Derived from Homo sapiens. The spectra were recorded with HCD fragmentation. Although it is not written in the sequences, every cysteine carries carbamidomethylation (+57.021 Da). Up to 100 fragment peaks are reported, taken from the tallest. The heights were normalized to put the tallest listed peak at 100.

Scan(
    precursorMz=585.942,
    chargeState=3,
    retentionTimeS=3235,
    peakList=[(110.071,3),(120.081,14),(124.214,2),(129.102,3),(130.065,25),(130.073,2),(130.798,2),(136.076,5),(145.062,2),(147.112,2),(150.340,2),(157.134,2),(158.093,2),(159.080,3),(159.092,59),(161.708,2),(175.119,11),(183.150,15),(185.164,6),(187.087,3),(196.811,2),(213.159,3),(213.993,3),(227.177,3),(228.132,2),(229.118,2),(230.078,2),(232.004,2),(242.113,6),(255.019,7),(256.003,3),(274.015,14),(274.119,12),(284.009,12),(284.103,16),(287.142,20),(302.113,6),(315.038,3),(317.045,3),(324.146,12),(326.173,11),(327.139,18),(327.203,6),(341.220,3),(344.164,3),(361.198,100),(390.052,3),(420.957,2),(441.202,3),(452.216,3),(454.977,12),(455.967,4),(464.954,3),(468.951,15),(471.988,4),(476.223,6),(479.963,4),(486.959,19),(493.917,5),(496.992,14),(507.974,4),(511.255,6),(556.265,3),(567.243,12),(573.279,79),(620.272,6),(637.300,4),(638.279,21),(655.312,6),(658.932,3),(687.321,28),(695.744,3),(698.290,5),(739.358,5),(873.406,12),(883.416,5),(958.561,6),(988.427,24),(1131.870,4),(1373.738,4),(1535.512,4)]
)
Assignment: SGPIDNAIDWNPDWR
Probability correct: 99%
Mods: none; Elemental formula: C78H110N22O25; Calculated monoisotopic mass: 1754.8012 Da; Source protein: DNA-directed RNA polymerase III subunit RPC7-like (POLR3GL, Q9BT43); Location: 97-111; Species: Homo sapiens; Order not shown by the fragments: S1-G2, I4-A7
Marked peaks:
b(2): 145.062
y(1)-NH3: 158.093
imm. W: 159.092
y(1): 175.119
ID internal: 229.118
DN internal: 230.078
b(3): 242.113
DW-CO internal: 274.119
y(4)++: 287.142
DW internal: 302.113
PID internal: 326.173
y(5)++: 344.164
y(2): 361.198
b(5)-H2O: 452.216
y(3): 476.223
PIDNA internal: 511.255
b(6)-NH3: 567.243
y(4): 573.279
b(7)-H2O: 637.300
b(7)-NH3: 638.279
b(7): 655.312
y(5): 687.321
y(6): 873.406
b(9): 883.416
y(7): 988.427